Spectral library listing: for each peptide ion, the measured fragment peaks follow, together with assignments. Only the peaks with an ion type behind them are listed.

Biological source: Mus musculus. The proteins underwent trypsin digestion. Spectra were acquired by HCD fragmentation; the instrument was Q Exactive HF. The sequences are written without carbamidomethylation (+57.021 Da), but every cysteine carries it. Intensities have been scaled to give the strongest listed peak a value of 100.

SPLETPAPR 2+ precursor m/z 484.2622
175.119|100 (y1)
670.350|84 (y6)
440.261|80 (y4)
157.097|70 (a2)
783.432|64 (y7)
541.309|63 (y5)
185.091|53 (b2)
255.145|33 (y2-NH3)
272.171|30 (y2)
652.340|19 (y6-H2O)
158.091|19 (y1-NH3)
298.175|17 (b3)
280.165|16 (b3-H2O)
ID confidence: 99%